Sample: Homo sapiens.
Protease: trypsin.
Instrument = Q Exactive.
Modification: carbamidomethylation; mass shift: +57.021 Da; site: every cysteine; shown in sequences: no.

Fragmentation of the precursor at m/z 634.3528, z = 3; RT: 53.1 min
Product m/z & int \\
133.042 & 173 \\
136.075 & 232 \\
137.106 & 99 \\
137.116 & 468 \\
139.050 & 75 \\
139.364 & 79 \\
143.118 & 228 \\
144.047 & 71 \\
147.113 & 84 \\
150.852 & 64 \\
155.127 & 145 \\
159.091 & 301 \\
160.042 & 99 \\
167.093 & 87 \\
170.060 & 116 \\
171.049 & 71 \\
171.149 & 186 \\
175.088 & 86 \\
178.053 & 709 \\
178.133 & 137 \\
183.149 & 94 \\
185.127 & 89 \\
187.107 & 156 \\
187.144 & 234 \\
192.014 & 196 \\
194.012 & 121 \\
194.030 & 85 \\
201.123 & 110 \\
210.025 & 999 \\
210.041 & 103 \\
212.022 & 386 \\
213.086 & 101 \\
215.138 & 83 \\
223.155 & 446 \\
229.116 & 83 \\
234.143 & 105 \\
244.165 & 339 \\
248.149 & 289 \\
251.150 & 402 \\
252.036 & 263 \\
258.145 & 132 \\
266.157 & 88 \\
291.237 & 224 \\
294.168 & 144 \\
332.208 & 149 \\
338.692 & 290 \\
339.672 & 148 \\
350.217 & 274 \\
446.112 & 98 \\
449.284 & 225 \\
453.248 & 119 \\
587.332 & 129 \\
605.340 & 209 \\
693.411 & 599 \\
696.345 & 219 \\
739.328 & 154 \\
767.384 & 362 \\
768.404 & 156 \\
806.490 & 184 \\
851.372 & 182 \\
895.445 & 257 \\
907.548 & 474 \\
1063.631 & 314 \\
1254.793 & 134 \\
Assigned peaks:
- 155.127: y1
- 291.237: y2
- 693.411: y6
- 806.490: y7
- 907.548: y8
- 1063.631: y10
- 251.150: b2
- 350.217: b3
- 449.284: b4
- 696.345: b6
- 767.384: b7
- 895.445: b9
- 137.116: y1-H2O
- 338.692: y6-NH3²⁺
- 332.208: b3-H2O
- 339.672: b6-H2O²⁺
- 223.155: a2
- 258.145: GVT internal
- 133.042: imm. C(cam)
Rank 1: HIVVSCAAGVTISSVEK(+8.01)K(+8.01) (prob. 99%)
Precursor mass error: -3.0 ppm
Explained intensity: 41%
Protein: Pyrroline-5-carboxylate reductase 2 (PYCR2, Q96C36)
Position in protein: 90-107
Species: Homo sapiens
Neutral mass: 1900.037 Da